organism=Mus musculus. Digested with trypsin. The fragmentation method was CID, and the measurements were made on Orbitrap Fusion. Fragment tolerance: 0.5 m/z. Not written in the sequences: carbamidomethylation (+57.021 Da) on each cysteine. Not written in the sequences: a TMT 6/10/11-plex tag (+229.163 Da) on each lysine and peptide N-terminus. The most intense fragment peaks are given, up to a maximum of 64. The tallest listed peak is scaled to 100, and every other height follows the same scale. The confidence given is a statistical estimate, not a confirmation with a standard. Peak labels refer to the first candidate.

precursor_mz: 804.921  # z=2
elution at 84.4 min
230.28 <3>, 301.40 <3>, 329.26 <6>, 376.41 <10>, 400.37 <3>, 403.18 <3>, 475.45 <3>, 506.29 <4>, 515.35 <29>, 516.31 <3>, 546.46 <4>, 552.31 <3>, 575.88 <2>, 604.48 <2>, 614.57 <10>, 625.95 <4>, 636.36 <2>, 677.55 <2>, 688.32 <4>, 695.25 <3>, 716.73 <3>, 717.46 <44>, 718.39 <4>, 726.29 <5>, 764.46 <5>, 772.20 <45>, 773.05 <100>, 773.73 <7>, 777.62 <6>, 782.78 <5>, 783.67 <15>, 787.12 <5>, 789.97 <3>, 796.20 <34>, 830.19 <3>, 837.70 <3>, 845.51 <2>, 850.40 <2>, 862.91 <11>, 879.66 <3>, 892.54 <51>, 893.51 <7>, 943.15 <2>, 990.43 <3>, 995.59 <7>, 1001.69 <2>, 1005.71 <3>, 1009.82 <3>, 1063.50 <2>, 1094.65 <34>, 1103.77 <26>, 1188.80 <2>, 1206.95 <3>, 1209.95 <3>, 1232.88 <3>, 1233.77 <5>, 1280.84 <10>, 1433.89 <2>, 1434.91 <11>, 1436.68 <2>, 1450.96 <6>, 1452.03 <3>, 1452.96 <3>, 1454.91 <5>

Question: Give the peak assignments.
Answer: [(892.54, "b6"), (717.46, "y6"), (1094.65, "y9"), (796.20, "prec-H2O++"), (515.35, "b3"), (1434.91, "b11"), (1280.84, "y11"), (614.57, "b4"), (893.51, "b6 isotope"), (995.59, "y8"), (329.26, "b1"), (777.62, "b5"), (718.39, "y6 isotope"), (301.40, "a1"), (1005.71, "b7"), (400.37, "b2"), (403.18, "y3"), (516.31, "b3 isotope"), (1188.80, "b9-H2O"), (604.48, "y5")]

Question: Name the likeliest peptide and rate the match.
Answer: VADVYDISNIDR
Match probability: 0.99